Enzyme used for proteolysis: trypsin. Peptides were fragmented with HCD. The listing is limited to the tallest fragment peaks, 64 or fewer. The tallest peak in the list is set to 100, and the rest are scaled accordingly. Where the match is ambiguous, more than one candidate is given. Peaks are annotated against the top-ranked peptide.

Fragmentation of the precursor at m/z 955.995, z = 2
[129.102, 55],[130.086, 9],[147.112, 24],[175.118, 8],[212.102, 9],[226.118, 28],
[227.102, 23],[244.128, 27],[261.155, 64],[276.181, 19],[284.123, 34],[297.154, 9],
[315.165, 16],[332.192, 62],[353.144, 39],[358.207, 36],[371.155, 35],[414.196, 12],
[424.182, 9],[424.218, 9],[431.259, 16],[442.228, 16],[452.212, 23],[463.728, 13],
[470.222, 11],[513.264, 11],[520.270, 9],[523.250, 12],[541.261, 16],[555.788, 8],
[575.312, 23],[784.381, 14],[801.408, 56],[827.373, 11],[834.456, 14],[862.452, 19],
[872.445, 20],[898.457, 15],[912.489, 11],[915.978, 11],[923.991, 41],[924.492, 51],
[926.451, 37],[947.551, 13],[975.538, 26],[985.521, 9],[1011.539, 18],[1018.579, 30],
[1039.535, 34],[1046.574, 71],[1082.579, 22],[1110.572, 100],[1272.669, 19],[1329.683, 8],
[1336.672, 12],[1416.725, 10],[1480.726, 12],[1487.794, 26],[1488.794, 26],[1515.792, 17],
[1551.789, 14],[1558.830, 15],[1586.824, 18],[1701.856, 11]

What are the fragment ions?
129.102 (y1-H2O+) | 130.086 (y1-NH3+) | 147.112 (y1+) | 244.128 (y2-NH3+) | 261.155 (y2+) | 276.181 (a2+) | 284.123 (internal PEG) | 315.165 (y3-NH3+) | 332.192 (y3+) | 371.155 (internal PEGS) | 431.259 (y4+) | 470.222 (internal PEGSV) | 520.270 (b8++) | 541.261 (internal PEGSVA) | 555.788 (b9++) | 575.312 (y6+) | 784.381 (y8-NH3+) | 801.408 (y8+) | 862.452 (b7-CH4SO+) | 872.445 (y9+) | 898.457 (a7+) | 923.991 (precursor-CH4SO++) | 924.492 (precursor-CH4SO++ M+1) | 926.451 (b7+) | 975.538 (b8-CH4SO+) | 985.521 (y10+) | 1011.539 (a8+) | 1039.535 (b8+) | 1046.574 (b9-CH4SO+) | 1082.579 (a9+) | 1110.572 (b9+) | 1272.669 (b11-CH4SO+) | 1329.683 (b12-CH4SO+) | 1336.672 (b11+) | 1416.725 (b13-CH4SO+) | 1480.726 (b13+) | 1515.792 (b14-CH4SO+) | 1586.824 (b15-CH4SO+)

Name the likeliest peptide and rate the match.
RFM[Oxidation]QTFVLAPEGSVANK (0.99)

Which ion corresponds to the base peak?
The signal at m/z 1110.572 corresponds to b9+, namely the first 9 residues (RFMQTFVLA), charge 1+.

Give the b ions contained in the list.
b7, b8, b9, b11 and b13.

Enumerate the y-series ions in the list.
y1, y2, y3, y4, y6, y8, y9 and y10.